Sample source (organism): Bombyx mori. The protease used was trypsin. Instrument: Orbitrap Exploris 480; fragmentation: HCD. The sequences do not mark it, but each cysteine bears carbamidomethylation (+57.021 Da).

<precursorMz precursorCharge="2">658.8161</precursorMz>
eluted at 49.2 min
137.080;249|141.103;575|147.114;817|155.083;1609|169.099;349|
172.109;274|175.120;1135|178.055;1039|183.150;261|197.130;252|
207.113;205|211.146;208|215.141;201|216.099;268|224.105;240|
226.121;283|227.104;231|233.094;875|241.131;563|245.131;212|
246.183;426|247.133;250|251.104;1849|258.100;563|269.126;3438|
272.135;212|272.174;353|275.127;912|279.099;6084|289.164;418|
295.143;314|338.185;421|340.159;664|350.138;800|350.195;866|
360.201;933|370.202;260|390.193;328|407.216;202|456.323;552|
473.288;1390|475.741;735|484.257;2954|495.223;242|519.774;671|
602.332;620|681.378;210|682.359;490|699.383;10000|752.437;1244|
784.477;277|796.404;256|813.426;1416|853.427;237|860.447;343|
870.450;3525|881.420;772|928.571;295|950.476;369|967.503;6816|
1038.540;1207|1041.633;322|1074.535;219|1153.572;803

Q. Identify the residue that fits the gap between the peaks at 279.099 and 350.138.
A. Observed difference: 71.039. Matching residue: alanine (A). Residue mass: 71.037.

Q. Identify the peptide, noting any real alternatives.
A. YDAPGNPELANR - almost certain, 99%

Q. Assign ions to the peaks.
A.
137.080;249 none|141.103;575 int. AP-CO|147.114;817 none|155.083;1609 int. PG|169.099;349 int. AP|
172.109;274 none|175.120;1135 y1|178.055;1039 none|183.150;261 none|197.130;252 none|
207.113;205 none|211.146;208 none|215.141;201 none|216.099;268 none|224.105;240 none|
226.121;283 int. APG|227.104;231 int. PE|233.094;875 none|241.131;563 none|245.131;212 none|
246.183;426 none|247.133;250 none|251.104;1849 a2|258.100;563 none|269.126;3438 int. PGN|
272.135;212 y2-NH3|272.174;353 none|275.127;912 none|279.099;6084 b2|289.164;418 y2|
295.143;314 none|338.185;421 none|340.159;664 none|350.138;800 b3|350.195;866 y6++|
360.201;933 y3|370.202;260 none|390.193;328 none|407.216;202 y7++|456.323;552 none|
473.288;1390 y4|475.741;735 y9-NH3++|484.257;2954 y9++|495.223;242 int. PGNPE|519.774;671 y10++|
602.332;620 y5|681.378;210 y6-H2O|682.359;490 y6-NH3|699.383;10000 y6|752.437;1244 none|
784.477;277 none|796.404;256 y7-NH3|813.426;1416 y7|853.427;237 y8-NH3|860.447;343 none|
870.450;3525 y8|881.420;772 none|928.571;295 none|950.476;369 y9-NH3|967.503;6816 y9|
1038.540;1207 y10|1041.633;322 none|1074.535;219 none|1153.572;803 y11

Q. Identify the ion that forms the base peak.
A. That's y6 at m/z 699.383, in other words the last 6 residues (PELANR), charge 1+.

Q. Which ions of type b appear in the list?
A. b2 and b3.

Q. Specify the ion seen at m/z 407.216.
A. The peak at m/z 407.216 is y7++: the last 7 residues (NPELANR), charge 2+.